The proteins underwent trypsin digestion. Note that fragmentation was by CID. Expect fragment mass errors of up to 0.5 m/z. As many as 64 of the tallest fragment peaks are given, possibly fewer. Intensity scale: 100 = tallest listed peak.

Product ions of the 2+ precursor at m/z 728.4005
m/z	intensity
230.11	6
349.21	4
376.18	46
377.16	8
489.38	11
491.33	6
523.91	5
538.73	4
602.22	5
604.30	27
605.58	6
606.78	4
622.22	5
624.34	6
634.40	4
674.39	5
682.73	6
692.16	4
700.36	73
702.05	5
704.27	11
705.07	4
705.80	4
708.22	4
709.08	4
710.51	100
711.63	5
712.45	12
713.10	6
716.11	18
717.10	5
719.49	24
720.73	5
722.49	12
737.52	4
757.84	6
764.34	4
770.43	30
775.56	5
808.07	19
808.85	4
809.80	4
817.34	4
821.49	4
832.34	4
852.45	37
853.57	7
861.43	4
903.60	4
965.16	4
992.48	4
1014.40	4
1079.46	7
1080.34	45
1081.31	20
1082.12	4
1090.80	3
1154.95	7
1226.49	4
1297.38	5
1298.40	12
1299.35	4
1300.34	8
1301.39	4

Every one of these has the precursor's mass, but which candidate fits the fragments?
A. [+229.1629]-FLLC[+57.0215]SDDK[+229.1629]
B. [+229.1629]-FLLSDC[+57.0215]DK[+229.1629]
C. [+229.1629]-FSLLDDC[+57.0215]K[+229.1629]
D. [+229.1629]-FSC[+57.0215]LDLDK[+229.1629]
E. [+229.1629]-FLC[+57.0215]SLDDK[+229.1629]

D, which is [+229.1629]-FSC[+57.0215]LDLDK[+229.1629]. The number of matched b and y ions is 8 for A, 7 for B, 5 for C, 12 for D and 9 for E.

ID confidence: 0.99
Peak labels: 376.18 (y1+), 1080.34 (b7+), 852.45 (b5+), 604.30 (y3+), 1081.31 (b7+ isotope), 853.57 (b5+ isotope), 1079.46 (y7+), 491.33 (y2+), 624.34 (b3+), 349.21 (a1+), 832.34 (y5+), 992.48 (y6+)